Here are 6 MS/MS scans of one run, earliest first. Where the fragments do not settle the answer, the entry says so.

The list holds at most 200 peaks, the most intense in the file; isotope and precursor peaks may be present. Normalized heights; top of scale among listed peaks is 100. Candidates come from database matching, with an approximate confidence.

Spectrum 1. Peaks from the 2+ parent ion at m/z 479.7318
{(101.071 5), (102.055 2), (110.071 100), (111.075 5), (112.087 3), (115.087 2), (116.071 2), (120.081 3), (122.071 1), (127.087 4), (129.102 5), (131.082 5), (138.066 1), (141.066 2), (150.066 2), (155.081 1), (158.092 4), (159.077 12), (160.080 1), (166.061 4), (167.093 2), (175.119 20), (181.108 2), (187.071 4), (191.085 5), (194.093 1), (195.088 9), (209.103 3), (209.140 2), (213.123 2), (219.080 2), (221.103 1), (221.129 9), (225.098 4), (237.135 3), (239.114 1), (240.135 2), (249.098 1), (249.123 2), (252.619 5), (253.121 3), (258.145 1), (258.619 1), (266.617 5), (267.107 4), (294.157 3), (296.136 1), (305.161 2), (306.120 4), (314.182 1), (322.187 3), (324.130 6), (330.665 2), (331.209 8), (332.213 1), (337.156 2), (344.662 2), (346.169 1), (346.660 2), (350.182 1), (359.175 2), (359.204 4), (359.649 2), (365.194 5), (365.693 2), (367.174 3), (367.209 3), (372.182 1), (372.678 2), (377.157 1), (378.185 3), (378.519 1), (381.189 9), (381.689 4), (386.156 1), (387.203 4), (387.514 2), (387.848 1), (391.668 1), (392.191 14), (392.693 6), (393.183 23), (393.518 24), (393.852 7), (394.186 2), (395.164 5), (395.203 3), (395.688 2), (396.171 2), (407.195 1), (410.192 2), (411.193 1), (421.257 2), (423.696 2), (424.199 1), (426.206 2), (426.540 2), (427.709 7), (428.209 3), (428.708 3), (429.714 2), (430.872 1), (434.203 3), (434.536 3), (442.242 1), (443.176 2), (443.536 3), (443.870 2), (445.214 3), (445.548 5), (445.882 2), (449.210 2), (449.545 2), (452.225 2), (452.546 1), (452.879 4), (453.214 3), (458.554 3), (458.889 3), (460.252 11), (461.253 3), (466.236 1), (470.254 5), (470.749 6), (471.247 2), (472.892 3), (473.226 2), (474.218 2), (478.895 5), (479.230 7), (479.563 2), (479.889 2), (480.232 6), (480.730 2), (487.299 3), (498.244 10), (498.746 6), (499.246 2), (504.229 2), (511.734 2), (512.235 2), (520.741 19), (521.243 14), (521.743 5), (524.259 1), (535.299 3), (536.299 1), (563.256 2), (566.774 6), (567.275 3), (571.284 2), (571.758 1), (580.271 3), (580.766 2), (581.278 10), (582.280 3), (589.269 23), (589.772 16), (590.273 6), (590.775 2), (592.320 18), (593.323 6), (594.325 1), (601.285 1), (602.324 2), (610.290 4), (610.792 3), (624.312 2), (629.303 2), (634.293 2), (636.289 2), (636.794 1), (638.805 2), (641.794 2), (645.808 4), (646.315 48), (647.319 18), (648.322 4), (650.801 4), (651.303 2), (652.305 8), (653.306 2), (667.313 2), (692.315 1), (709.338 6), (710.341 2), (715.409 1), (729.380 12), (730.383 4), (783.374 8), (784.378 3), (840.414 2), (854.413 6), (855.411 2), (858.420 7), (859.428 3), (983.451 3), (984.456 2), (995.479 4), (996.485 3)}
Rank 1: TFQGHPDR isolated at M+1 [60%] or something else [40%]
Observed mass: 957.449 Da (M+1 peak)
Peak annotations:
ion	m/z
y1	175.119
y3	387.203
y4	524.259
y5	581.278
y6	709.338
b2	249.123
b4	434.203
y1-NH3	158.092
y6-NH3	692.315
y6-H2O^2+	346.169
y6-NH3^2+	346.660
b3-H2O	359.175
a2	221.129
precursor^2+	479.230
Imm-Q	101.071
Imm-H	110.071
Imm-R-NH3	112.087
Imm-F	120.081
Imm-H isotope	111.075
y5 isotope	582.280
y6 isotope	710.341

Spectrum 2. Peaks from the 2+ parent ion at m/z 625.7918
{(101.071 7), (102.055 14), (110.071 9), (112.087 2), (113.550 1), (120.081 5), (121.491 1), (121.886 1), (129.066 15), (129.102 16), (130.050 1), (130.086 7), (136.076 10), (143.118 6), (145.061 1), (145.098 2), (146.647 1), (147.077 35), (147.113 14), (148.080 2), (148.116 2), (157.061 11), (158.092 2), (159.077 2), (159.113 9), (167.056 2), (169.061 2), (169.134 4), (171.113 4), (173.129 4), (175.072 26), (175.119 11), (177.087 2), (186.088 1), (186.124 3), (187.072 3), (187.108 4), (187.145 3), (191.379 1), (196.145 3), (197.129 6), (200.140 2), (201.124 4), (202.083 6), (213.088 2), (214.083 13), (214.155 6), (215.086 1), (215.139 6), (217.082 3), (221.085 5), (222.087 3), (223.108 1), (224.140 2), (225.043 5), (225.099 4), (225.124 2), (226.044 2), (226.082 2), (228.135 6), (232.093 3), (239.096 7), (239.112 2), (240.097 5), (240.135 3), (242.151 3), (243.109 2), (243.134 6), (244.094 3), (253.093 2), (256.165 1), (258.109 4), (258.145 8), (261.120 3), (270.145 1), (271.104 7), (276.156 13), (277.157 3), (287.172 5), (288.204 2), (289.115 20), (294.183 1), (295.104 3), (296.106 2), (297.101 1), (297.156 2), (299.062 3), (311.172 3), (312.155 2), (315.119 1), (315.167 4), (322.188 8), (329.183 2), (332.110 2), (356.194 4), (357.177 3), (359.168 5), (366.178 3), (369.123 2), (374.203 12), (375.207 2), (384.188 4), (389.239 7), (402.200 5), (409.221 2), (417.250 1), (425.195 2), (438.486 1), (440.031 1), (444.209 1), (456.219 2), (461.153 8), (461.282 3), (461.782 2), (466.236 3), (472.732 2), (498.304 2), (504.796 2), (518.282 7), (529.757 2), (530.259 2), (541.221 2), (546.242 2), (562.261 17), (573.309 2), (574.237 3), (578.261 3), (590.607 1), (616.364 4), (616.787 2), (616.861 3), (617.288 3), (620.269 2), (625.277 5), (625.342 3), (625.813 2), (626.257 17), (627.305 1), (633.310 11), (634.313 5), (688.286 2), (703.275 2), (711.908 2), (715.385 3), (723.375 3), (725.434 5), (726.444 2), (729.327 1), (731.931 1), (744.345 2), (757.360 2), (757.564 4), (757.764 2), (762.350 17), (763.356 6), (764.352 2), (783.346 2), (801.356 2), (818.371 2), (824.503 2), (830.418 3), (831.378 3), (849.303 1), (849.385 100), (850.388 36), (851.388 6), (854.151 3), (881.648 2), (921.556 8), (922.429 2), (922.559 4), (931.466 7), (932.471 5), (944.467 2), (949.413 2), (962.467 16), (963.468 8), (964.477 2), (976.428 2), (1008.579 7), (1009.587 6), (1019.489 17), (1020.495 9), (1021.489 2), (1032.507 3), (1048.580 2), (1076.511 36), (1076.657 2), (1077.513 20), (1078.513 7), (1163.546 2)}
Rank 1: unidentified
Observed mass: 1249.569 Da

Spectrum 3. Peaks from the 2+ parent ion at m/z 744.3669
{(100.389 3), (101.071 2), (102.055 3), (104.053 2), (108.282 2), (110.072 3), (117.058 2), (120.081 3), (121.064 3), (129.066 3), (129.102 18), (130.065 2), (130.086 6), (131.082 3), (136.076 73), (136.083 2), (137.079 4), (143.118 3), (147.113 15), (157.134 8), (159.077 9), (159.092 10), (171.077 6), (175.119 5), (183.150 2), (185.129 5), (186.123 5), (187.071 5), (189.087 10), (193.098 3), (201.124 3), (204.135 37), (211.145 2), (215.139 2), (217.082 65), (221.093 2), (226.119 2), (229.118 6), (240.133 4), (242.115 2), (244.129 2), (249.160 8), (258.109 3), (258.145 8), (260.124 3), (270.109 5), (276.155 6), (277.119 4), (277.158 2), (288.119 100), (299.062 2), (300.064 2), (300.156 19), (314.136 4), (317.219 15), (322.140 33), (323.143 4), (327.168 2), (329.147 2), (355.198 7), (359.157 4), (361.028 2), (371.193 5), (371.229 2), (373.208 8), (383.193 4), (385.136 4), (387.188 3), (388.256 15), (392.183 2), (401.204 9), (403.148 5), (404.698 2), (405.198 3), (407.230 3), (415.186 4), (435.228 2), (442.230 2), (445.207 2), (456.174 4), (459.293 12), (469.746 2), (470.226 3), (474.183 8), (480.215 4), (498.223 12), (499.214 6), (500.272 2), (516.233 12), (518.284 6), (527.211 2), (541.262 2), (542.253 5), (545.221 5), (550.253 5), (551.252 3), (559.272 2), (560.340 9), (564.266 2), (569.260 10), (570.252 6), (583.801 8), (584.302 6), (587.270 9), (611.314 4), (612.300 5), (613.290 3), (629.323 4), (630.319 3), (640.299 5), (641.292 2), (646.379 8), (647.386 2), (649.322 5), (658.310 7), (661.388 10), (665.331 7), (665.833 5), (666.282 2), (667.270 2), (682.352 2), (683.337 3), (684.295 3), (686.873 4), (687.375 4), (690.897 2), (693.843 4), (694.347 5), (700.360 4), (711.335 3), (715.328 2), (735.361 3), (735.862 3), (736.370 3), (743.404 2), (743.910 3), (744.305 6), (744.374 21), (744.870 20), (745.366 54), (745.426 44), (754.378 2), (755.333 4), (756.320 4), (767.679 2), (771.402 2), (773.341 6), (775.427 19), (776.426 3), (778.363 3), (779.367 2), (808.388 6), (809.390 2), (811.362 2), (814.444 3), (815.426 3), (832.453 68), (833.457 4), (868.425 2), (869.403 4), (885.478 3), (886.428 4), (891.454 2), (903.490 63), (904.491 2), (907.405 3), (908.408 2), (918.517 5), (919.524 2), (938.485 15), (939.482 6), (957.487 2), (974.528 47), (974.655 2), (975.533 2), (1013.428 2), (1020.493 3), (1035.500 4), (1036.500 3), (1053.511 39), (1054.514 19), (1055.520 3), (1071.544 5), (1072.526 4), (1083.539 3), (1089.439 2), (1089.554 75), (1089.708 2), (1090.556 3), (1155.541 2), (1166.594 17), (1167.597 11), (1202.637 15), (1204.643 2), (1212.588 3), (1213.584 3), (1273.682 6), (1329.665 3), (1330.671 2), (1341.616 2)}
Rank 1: not identified
Observed mass: 1486.719 Da

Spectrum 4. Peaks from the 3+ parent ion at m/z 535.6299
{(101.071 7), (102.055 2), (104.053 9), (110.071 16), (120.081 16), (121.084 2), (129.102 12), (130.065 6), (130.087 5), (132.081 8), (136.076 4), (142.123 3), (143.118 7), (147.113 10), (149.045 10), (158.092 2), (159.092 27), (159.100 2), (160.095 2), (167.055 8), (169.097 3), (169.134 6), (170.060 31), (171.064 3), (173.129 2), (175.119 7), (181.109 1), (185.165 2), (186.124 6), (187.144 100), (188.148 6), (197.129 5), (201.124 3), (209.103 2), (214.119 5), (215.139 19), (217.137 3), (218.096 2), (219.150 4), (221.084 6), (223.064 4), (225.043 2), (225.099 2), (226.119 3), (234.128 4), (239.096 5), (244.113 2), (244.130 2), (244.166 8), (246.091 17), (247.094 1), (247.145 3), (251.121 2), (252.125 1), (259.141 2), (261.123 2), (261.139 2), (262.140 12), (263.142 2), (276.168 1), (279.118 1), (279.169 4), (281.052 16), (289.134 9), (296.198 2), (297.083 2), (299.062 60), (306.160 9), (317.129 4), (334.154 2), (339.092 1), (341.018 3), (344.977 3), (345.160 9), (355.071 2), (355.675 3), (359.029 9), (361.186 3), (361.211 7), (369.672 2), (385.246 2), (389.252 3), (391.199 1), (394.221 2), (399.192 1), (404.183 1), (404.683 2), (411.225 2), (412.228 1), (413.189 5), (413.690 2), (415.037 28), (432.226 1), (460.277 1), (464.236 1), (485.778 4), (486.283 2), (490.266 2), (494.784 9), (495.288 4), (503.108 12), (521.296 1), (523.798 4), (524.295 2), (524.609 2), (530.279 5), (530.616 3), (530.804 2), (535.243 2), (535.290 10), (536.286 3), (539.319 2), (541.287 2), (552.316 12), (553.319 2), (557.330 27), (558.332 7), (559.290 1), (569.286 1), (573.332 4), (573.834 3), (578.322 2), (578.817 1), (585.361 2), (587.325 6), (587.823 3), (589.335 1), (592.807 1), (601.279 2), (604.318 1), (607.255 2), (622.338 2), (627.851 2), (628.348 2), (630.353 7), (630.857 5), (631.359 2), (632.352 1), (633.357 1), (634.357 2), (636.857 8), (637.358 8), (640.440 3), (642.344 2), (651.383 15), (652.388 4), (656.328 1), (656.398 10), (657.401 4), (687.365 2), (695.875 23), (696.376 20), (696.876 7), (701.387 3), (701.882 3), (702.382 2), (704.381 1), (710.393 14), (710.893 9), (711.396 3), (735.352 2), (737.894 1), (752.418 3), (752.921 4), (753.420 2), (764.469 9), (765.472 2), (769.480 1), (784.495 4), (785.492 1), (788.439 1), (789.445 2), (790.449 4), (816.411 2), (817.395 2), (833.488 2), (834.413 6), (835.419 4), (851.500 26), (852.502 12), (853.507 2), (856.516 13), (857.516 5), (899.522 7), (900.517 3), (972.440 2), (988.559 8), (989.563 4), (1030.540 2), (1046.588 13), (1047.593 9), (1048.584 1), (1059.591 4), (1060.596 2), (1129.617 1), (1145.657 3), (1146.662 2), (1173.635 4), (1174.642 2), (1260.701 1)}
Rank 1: no confident match
Observed mass: 1603.868 Da

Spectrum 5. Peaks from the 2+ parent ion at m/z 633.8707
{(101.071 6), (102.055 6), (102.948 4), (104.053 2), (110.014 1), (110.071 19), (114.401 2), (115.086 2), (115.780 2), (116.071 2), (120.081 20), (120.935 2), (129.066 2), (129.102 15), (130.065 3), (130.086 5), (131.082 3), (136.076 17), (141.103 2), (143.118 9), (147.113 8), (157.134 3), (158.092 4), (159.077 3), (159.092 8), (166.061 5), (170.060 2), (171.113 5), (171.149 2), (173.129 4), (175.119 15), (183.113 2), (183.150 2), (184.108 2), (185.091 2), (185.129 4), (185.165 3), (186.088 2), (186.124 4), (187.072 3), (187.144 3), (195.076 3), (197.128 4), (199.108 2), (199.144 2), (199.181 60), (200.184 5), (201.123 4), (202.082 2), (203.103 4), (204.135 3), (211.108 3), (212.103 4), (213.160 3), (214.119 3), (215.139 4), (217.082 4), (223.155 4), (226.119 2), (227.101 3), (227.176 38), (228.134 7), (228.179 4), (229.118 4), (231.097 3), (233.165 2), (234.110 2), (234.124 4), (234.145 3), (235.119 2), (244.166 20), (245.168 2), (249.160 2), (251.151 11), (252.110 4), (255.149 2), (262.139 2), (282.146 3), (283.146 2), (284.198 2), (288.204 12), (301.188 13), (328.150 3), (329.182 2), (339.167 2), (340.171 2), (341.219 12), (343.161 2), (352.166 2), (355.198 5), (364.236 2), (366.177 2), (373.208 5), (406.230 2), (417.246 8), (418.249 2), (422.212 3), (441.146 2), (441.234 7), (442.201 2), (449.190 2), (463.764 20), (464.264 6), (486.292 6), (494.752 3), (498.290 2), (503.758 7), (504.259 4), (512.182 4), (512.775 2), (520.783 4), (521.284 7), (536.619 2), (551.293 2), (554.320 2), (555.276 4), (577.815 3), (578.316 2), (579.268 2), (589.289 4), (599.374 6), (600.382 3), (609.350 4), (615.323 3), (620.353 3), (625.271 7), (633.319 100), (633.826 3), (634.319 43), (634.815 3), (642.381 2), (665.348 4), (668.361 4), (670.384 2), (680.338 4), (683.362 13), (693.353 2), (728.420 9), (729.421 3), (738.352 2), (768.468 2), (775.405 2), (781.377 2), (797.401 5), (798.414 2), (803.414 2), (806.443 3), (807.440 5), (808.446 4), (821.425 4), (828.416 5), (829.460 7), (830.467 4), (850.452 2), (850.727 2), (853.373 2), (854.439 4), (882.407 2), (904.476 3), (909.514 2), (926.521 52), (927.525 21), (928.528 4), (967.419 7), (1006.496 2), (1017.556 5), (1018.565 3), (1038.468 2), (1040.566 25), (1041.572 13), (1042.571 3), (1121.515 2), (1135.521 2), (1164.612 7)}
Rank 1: not identified
Observed mass: 1265.727 Da

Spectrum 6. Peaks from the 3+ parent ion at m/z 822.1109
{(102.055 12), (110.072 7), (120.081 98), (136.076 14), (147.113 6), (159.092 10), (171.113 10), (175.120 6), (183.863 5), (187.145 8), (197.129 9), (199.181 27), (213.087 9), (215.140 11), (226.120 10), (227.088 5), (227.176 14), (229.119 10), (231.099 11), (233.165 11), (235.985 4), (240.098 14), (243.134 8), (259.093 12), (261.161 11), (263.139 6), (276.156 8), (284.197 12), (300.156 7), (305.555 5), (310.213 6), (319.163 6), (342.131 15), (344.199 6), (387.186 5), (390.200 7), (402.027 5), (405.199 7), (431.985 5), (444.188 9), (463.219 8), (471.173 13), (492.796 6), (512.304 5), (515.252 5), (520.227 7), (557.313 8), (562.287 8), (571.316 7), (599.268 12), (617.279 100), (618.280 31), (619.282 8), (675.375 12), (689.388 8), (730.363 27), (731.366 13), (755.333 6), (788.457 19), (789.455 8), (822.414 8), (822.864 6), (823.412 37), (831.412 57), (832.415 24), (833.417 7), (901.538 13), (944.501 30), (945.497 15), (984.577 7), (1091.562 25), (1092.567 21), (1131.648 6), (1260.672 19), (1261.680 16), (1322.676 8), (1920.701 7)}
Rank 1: unknown
Observed mass: 2463.311 Da

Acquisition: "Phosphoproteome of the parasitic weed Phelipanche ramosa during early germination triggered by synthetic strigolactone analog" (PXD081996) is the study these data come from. The study examines protein phosphorylation changes in conditioned seeds of the root parasitic weed branched broomrape during early germination induced by the synthetic strigolactone analog rac-GR24. Conditioned seeds were treated with GR24 or water for 30 min and 6 h, and peptides before and after phosphopeptide enrichment were profiled. Only one run is deposited here. Phenol protein extraction with phosphatase inhibitors, SP3 trypsin digestion, TiO2 phosphopeptide enrichment; nanoLC (PepMap Neo C18, 120 min gradient) on Orbitrap Exploris 240, data-dependent HCD, label-free. Conditions of this sample: organism: Phelipanche ramosa; material: seeds. The digesting enzyme was trypsin. Fragmentation by HCD; spectra measured on Orbitrap Exploris 240.